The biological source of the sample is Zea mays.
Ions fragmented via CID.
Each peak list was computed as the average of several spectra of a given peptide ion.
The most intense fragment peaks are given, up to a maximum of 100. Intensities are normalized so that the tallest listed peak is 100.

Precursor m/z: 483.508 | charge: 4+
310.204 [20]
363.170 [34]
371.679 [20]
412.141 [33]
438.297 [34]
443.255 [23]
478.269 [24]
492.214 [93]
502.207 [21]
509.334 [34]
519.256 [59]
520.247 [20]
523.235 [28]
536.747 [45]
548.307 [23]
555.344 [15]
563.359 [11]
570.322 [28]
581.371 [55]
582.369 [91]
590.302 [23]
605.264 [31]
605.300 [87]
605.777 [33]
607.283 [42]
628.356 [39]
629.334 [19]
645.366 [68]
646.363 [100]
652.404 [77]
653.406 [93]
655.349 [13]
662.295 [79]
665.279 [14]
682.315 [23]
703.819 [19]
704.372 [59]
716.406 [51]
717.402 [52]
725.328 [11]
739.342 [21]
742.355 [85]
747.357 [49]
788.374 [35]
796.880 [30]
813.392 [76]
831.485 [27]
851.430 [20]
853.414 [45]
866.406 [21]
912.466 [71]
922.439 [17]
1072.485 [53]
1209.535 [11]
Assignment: KPLVAVNHC(+57.02)VAHIEMGR (prob. 99%)
PTMs: carbamidomethylation on C9 | Chemical formula: C83H139N27O22S2 | Calculated monoisotopic mass: 1930.0029 Da | Order not fixed by the main ion series: K1-P2, M15-R17
Assigned peaks: 363.170: y3+; 492.214: y4+; 605.300: y5+; 742.355: y6+; 371.679: y6++; 813.392: y7+; 912.466: y8+; 1072.485: y9+; 536.747: y9++; 1209.535: y10+; 605.264: y10++; 662.295: y11++; 747.357: y13++; 796.880: y14++; 853.414: y15++; 438.297: b4+; 509.334: b5+; 725.328: y6-NH3+; 788.374: y14-NH3++; 655.349: b12-NH3++; 310.204: internal PLV